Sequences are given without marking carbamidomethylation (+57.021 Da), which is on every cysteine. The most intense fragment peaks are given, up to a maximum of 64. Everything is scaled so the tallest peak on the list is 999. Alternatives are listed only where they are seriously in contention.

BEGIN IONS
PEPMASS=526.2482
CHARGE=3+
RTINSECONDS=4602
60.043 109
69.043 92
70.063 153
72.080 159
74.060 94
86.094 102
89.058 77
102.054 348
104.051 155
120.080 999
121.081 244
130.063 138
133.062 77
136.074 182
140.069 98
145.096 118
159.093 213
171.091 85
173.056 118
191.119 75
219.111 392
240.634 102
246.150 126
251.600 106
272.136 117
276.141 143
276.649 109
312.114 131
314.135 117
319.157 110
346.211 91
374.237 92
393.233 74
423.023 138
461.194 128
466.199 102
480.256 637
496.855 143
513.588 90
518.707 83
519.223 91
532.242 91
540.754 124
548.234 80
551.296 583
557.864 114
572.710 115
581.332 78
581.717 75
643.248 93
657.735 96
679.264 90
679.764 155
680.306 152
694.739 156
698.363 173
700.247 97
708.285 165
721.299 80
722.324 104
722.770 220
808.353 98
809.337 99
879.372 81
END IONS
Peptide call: AFETTEEAFASFAR (confidence 0.90)
Mods: none; Formula: C71H101N17O24; Error: +1.4 ppm; Intensity explained: 36%; Bonds covered: 4 of 13; Protein match: Gas vesicle protein C (gvpC, Q02228); Protein positions: 227-240; Protein's organism: Haloferax mediterranei; Observed mass: 1575.723 Da; Residues the ladder does not order: A1-F2, E3-A8, S11-R14
Marked peaks:
120.080 imm F
480.256 y4
551.296 y5
219.111 b2
102.054 imm E
698.363 y6
240.634 y4^2+
74.060 imm T
532.242 b5-18
879.372 b8
191.119 a2

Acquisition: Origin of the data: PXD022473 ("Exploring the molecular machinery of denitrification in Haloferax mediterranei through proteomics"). The sample was sourced from Haloferax mediterranei ATCC 33500. The sample: strain: R-4 (ATCC 33500); material: membrane fraction (detergent micelles); genotype: wild type; treatment: anaerobic with 50 mM nitrate (denitrifying); time: 6 days anaerobic incubation; medium: 20% salt water with 0.5% yeast extract; extract: Triton X-100 solubilised membrane proteins; method: reversed-phase peptide LC, positive ESI QTOF, Auto MS/MS. Digestion of the proteins employed trypsin. Ions fragmented via CID.